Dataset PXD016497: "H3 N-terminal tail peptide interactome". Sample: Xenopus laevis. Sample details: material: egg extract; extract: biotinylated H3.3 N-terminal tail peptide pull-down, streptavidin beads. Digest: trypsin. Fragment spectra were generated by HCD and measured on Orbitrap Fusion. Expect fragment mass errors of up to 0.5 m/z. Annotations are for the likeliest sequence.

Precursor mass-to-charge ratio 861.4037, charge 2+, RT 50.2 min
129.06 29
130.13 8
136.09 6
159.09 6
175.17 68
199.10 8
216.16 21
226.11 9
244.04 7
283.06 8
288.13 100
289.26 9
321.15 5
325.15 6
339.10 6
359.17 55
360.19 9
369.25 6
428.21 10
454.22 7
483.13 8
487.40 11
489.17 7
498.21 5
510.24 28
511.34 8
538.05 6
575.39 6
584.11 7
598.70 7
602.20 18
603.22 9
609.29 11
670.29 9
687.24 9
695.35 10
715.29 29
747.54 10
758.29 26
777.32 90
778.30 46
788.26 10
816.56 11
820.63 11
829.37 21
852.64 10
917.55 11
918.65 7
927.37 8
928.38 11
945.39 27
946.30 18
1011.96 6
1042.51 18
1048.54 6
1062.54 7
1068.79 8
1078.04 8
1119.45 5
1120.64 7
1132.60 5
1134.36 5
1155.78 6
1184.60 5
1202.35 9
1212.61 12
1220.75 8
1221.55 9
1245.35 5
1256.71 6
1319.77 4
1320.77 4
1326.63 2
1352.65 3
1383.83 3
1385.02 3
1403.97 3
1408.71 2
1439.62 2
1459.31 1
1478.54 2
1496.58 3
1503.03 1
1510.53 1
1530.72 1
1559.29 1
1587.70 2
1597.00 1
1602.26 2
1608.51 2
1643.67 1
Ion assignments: {"b2": 159.09, "y1": 175.17, "y2": 288.13, "y3": 359.17, "y3 13C": 360.19, "y4": 510.24, "y4 13C": 511.34, "y5": 609.29, "y7": 777.32, "y7 13C": 778.30, "parent-H2O^2": 852.64, "b9-H2O": 927.37, "b9-NH3": 928.38, "b9": 945.39, "b9 13C": 946.30, "b10": 1042.51, "a12": 1184.60, "b12": 1212.61, "b15-NH3": 1530.72}
Peptide candidates:
- ASDKDDIAEPAVC[+47.9847]ALR	0.90
PTMs: trioxidation on C13 | Elemental formula: C69H116N20O29S | Precursor mass error: -0.5 ppm | Backbone bonds with an ion: 8 of 15 | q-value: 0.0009